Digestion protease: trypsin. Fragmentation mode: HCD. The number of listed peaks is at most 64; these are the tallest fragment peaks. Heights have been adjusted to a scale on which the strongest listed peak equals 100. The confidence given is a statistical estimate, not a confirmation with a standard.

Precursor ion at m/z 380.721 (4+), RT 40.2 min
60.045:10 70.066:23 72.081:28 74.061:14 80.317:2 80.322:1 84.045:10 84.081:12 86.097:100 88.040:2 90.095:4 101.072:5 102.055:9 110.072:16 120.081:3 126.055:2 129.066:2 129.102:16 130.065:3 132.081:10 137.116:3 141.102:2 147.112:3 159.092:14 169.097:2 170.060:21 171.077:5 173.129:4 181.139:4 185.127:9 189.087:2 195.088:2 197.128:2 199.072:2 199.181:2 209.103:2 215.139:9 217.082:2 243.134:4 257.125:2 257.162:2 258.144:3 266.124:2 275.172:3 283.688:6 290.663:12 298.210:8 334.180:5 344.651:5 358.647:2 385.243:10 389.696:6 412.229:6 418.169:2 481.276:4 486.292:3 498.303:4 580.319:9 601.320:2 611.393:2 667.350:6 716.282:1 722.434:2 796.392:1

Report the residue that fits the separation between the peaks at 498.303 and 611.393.
Subtraction gives 113.090, which matches the residue mass of leucine or isoleucine (L/I) (113.084).

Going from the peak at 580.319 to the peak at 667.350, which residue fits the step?
Difference 87.031, in line with serine (S) (residue mass 87.032).

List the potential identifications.
LKQQLLESPAHQK
Chance of being right: 99%

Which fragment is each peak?
- y1 +K, 147.112
- y1²⁺, 74.061
- y2 +Q, 275.172
- y3 +H, 412.229
- y5 +PA, 580.319
- y5²⁺, 290.663
- y6 +S, 667.350
- y6²⁺, 334.180
- y7 +E, 796.392
- b4, 498.303
- b5 +L, 611.393
- y1-H2O, 129.102
- y2-H2O, 257.162
- y2-NH3, 258.144
- y7-H2O²⁺, 389.696
- b4-NH3, 481.276
- PA-CO internal, 141.102
- PA internal, 169.097
- ES-CO internal, 189.087
- ES-H2O internal, 199.072
- AH internal, 209.103
- LE-CO internal, 215.139
- ES internal, 217.082
- LE internal, 243.134
- QQ internal, 257.125
- HQ internal, 266.124
- Imm-S, 60.045
- Imm-P, 70.066
- Imm-E-H2O, 84.045
- Imm-K-NH3, 84.081
- Imm-L/I, 86.097
- Imm-Q, 101.072
- Imm-E, 102.055
- Imm-H, 110.072